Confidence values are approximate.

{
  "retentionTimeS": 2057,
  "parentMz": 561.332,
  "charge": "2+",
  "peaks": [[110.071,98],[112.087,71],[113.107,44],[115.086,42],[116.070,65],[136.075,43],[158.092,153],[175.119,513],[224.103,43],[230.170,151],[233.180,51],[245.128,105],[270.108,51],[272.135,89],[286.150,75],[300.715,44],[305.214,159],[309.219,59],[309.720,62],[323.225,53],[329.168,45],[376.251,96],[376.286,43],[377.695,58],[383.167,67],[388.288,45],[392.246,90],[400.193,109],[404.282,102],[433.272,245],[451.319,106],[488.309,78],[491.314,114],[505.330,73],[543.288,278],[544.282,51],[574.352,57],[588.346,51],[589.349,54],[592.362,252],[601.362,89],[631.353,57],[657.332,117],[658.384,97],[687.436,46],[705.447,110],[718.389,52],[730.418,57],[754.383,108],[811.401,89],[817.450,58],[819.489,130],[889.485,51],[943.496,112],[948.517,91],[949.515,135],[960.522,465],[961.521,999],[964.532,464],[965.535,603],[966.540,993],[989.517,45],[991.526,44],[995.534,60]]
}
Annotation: y1 = 175.119, b3 = 592.362, tag ion = 305.214, y1-NH3 = 158.092, b5 = 819.489, b2 = 491.314, b4 = 705.447, y3-NH3 = 400.193, b1 = 392.246, y2-NH3 = 286.150, immonium R-NH3 = 112.087, y6 = 730.418, y5 = 631.353, b3-H2O = 574.352, b4-H2O = 687.436
Plausible peptides:
1. [+304.2071]-SVTLNQR - 99%
PTMs: a TMTpro tag on the N-terminus
Molecular formula: C41[13C]7H85N13[15N]2O15
Calculated mass: 1120.6525 Da
Bonds covered: 6 of 6
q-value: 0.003
Measured neutral mass: 1120.649 Da
Residues whose order the peaks leave open: none

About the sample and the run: The sample material stems from Homo sapiens. Protease used: trypsin. Fragment spectra were generated by HCD and measured on Orbitrap Exploris 480.